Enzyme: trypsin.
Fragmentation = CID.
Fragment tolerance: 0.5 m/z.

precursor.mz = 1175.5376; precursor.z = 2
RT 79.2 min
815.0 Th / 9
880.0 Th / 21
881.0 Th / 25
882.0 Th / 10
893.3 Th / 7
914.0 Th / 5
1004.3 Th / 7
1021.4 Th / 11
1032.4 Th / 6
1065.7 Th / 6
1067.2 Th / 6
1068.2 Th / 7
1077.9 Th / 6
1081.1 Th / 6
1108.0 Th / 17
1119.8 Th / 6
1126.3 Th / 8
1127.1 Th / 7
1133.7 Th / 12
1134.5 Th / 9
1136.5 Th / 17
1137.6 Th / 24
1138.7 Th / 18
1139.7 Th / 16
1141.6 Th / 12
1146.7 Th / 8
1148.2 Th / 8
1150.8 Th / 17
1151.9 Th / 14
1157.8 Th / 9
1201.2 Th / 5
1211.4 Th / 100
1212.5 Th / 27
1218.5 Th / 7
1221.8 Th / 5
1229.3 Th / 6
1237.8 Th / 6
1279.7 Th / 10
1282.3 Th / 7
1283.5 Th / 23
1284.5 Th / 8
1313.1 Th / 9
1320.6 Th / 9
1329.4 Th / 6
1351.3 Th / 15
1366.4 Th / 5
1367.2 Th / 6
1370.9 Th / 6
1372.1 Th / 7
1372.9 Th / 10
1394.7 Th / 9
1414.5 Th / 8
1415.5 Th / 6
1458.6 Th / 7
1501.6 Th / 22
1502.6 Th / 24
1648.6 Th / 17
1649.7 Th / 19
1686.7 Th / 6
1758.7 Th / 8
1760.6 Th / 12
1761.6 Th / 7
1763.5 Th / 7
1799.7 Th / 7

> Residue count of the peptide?
The peptide is 21 residues long.

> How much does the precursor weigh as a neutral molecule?
The calculation (m/z − 1.00728) × 2 returns 2349.061 Da.

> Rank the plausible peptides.
GAEGSSNVFSMFDQTQIQEFK
Assignment confidence: 99%

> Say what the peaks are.
893.3 y7, 1021.4 y8, 1136.5 y9, 1283.5 y10, 1414.5 y11, 1501.6 y12, 1648.6 y13, 1067.2 b11, 1329.4 b13, 1686.7 b16, 1799.7 b17, 1284.5 y10 M+1, 1415.5 y11 M+1, 1502.6 y12 M+1, 1649.7 y13 M+1

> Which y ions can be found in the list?
y7, y8, y9, y10, y11, y12 and y13.

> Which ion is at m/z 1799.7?
You are looking at b17 at m/z 1799.7, which corresponds to the first 17 residues (GAEGSSNVFSMFDQTQI), charge 1+.

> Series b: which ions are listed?
b11, b13, b16 and b17.

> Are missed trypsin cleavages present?
The peptide contains none.